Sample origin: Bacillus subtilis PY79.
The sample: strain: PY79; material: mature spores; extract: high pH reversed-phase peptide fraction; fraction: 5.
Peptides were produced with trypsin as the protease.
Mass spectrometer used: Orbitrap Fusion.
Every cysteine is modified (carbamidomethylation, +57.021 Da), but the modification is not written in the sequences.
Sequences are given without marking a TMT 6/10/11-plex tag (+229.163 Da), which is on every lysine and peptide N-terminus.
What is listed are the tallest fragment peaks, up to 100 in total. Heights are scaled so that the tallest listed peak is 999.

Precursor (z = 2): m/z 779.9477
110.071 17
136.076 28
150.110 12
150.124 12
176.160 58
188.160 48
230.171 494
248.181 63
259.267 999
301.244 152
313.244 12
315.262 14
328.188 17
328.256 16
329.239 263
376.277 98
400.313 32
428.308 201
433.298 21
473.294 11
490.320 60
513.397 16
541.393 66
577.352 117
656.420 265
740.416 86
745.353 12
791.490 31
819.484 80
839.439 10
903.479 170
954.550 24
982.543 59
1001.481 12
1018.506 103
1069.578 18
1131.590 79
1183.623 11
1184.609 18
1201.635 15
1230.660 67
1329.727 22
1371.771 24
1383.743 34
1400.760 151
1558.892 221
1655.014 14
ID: VVIN[+0.9840]YYSNK
Certainty: 99%
Explained intensity: 64%; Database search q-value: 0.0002; Taxon: Bacillus subtilis; Precursor neutral mass: 1557.881 Da; Order taken from the database: none
Peak identities:
136.08: immonium Y
230.17: cleaved tag
301.24: a1
328.19: internal-VIN[+0.9840]
329.24: b1
376.28: y1
400.31: a2
428.31: b2
473.29: y2-NH3
490.32: y2
513.40: a3
541.39: b3
577.35: y3
656.42: b4
740.42: y4
791.49: a5
819.48: b5
903.48: y5
954.55: a6
982.54: b6
1001.48: y6-NH3
1018.51: y6
1069.58: b7
1131.59: y7
1183.62: b8
1230.66: y8
1558.89: precursor